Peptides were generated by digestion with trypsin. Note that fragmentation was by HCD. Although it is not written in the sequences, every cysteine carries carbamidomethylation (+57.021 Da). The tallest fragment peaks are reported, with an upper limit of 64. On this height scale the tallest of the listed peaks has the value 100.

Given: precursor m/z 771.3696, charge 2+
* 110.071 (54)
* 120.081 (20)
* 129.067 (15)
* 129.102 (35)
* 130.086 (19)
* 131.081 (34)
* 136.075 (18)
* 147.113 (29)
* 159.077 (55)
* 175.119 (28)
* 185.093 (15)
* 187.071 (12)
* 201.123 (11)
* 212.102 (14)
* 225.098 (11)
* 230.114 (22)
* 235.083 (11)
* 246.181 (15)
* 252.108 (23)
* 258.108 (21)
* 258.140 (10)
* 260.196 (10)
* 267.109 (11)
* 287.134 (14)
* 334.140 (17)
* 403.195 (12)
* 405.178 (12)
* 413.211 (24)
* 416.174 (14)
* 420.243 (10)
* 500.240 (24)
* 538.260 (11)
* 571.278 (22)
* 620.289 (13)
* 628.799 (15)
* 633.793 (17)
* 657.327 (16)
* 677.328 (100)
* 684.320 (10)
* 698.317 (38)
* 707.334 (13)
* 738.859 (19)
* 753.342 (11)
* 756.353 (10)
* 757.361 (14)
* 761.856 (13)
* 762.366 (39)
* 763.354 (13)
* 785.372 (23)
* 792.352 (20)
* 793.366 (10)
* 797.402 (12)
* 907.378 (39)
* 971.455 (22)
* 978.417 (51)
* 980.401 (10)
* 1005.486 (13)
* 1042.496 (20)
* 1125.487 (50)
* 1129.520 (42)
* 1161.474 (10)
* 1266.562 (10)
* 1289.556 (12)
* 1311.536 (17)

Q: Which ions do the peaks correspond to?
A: [(147.113, "y1 +K"), (413.211, "y3 +HE"), (500.240, "y4 +S"), (571.278, "y5 +A"), (757.361, "y6 +W"), (657.327, "y11 2+"), (785.372, "b7"), (971.455, "b8 +W"), (1042.496, "b9 +A"), (1129.520, "b10 +S"), (1266.562, "b11 +H"), (633.793, "b11 2+"), (698.317, "b12 2+ +E"), (129.102, "y1-H2O"), (130.086, "y1-NH3"), (258.140, "y2-H2O"), (762.366, "p-H2O 2+"), (110.071, "imm H")]

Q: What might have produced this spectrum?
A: [Acetyl]-ADRDATLWASHEK (confident)
Probably co-isolated: SAAGEFADDPCSSVK/2 at m/z 770.83, with b2 159.077, b3 230.114, y2 246.181, b4 287.134, b5 416.174, y4 420.243, y6 677.328, y7 792.352, y8 907.378, y9 978.417, y10 1125.487, y12 1311.536